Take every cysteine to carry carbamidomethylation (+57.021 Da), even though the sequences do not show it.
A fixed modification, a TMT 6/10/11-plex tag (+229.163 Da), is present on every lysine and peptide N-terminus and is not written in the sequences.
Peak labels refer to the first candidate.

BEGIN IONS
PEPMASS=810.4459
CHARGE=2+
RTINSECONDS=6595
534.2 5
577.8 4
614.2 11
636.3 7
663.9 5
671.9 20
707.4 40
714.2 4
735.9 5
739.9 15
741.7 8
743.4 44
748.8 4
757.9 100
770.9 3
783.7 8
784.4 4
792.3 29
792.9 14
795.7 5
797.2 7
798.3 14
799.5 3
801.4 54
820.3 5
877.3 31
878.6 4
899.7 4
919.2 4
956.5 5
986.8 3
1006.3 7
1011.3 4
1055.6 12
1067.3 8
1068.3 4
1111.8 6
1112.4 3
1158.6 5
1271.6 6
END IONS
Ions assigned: 877.3 y9, 1006.3 y10 +E, 614.2 b4, 743.4 b5 +E, 1158.6 b9, 1271.6 b10 +I, 801.4 prec-H2O(2+)
Candidate sequences:
* VSVVEPGNFIAATS - strong
Mods: only the fixed ones
Molecular formula: C70[13C]4H119N16[15N]O23
Calculated mass: 1618.8769 Da
Precursor error: +0.2 ppm
Bond coverage: 4 of 13
Specificity: one end was not made by the enzyme

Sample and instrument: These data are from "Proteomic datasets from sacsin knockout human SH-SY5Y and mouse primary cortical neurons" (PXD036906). organism=Mus musculus. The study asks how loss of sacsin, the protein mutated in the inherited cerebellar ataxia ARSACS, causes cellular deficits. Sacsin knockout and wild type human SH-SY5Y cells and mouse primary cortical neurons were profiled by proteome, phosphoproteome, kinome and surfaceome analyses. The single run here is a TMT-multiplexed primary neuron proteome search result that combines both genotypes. Proteins were cut into peptides with trypsin. MS2 fragmentation method: CID. Fragment m/z values are accurate only to about 0.5.